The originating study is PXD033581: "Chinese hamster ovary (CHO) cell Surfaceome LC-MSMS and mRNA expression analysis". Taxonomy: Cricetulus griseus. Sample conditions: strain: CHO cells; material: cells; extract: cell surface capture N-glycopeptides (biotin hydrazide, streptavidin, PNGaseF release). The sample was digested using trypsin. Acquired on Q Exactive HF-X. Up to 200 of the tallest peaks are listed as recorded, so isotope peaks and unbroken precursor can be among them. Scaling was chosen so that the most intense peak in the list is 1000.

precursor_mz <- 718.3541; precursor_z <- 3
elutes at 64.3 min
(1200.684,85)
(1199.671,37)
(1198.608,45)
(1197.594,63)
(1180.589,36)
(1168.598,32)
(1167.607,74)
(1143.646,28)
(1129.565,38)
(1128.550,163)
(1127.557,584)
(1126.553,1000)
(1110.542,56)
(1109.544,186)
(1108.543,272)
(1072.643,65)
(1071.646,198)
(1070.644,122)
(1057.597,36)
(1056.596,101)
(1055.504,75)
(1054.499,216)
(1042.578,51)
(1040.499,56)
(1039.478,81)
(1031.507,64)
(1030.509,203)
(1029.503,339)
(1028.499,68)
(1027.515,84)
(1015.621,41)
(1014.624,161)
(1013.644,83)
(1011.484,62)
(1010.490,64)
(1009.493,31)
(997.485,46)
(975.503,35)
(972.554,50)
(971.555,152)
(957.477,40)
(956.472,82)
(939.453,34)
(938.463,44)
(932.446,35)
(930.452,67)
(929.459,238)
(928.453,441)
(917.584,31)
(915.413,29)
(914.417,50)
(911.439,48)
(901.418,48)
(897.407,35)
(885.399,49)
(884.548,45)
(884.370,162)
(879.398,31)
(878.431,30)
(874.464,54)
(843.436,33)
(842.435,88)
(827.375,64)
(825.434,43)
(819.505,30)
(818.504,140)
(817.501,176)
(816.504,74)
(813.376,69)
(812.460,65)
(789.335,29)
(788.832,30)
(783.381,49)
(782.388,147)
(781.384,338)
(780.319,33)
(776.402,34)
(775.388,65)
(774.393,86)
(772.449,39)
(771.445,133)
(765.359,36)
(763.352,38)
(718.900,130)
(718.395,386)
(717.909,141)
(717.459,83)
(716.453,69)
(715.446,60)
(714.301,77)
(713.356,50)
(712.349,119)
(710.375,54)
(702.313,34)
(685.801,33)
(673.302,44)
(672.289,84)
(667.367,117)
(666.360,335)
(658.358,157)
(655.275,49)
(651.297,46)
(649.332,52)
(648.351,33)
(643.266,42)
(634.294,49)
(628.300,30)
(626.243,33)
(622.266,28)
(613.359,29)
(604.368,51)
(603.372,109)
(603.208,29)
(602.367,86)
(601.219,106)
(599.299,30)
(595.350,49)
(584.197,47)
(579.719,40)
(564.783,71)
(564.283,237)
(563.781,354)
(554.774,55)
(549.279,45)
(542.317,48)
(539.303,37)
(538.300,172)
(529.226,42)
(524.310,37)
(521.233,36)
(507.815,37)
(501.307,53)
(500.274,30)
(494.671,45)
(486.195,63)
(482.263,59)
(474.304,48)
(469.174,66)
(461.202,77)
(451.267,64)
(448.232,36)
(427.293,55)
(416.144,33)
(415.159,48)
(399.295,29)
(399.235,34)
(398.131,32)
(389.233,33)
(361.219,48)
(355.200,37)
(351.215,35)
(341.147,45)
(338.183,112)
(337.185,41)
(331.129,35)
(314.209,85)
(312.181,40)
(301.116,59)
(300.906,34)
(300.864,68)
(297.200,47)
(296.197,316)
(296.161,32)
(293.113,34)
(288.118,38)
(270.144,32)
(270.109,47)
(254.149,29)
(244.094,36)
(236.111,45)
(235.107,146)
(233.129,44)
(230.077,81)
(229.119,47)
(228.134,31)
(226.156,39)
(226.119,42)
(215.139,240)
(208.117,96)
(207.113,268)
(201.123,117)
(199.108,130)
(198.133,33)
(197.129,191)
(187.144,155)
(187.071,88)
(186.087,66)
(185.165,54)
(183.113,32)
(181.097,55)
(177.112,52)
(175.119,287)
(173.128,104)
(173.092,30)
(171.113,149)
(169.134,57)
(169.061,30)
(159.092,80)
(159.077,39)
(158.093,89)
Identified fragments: y1-NH3 158.09; internal DA-CO 159.08; internal PT-CO 171.11; internal TV-CO 173.13; y1 175.12; internal PT-H2O 181.10; internal TV-H2O 183.11; internal AN 186.09; internal DA 187.07; a2 187.14; b2-H2O 197.13; b2-H2O M+1 198.13; internal PT 199.11; internal TV 201.12; b2 215.14; internal LD 229.12; internal ND 230.08; internal N[Deamidated]Q 244.09; internal APT 270.14; b3-H2O 296.20; b3-H2O M+1 297.20; internal DAN 301.12; b3 314.21; y2 338.18; a4 399.30; internal ANDN 415.16; internal DAND 416.14; b4 427.29; y3 451.27; internal PTFN[Deamidated] 461.20; b5-H2O 524.31; y4 538.30; y4 M+1 539.30; b5 542.32; y9-H2O 2+ 554.77; y9 2+ 563.78; y9 2+ M+1 564.28; y9 2+ M+2 564.78; b6-H2O 595.35; y10 2+ 599.30; b6 613.36; y5-H2O 648.35; y5-NH3 649.33; y5 666.36; y5 M+1 667.37; b7-NH3 710.38; precursor-H2O 3+ 712.35; y6 781.38; y6 M+1 782.39; b8 842.44; b8 M+1 843.44; y7 928.45; y7 M+1 929.46; b9-H2O 938.46; b9-NH3 939.45; b9 956.47; b9 M+1 957.48; b10-H2O 1009.49; b10-NH3 1010.49; b10 1027.52; y8 1029.50; y8 M+1 1030.51; y8 M+2 1031.51; y9-H2O 1108.54; y9-H2O M+1 1109.54; y9-H2O M+2 1110.54; y9 1126.55; y9 M+1 1127.56; y10 1197.59; y10 M+1 1198.61
Proposed peptide: ITVLDANDNAPTFN[Deamidated]QSLYR
Confidence in the match: 99%
Next best: none
Mods: deamidation on N14; Formula: C94H145N25O33; Precursor mass error: -1.5 ppm; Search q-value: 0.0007; Order not fixed by the main ion series: I1-T2, N7-D8